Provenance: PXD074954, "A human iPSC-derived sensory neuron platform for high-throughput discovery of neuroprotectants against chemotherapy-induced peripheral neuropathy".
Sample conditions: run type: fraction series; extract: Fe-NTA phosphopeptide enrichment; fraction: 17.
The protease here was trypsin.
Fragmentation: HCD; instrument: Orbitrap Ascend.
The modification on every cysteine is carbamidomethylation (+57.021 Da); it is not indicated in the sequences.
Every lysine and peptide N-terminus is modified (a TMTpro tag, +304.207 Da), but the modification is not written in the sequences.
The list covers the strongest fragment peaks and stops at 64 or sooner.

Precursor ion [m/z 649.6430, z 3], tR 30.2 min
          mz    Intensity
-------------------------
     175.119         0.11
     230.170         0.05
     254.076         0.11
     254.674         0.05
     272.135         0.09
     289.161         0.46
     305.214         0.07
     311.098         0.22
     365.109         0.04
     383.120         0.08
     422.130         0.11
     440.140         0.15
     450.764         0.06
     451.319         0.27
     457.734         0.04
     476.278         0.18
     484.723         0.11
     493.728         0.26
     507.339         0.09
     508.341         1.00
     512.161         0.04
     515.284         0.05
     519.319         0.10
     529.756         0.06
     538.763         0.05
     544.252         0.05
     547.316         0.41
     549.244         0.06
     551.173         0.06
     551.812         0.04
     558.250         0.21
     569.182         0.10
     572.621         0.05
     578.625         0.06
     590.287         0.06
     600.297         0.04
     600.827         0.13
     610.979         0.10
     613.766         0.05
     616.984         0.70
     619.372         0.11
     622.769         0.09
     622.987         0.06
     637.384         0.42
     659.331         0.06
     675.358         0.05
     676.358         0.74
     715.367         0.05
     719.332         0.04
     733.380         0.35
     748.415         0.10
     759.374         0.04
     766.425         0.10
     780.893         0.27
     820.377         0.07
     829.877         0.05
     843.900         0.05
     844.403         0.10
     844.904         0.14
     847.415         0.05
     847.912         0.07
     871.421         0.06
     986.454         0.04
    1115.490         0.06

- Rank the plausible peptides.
  RQIS(ph)EETESVDNR
Chance of being right: 99%
Next best: nothing close

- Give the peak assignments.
  175.119 y1, 289.161 y2, 590.287 y5, 719.332 y6, 820.377 y7, 829.877 b11^2+, 272.135 y2-17, 450.764 b5-98^2+, 515.284 b6-98^2+, 780.893 b11-98^2+, 616.984 precursor-98^3+, 305.214 cleaved tag

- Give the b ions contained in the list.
  b11.

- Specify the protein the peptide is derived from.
  E3 ubiquitin-protein ligase NEDD4 (NEDD4, P46934), residues 667 to 679.

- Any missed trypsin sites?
  Uncut after R1; total 1.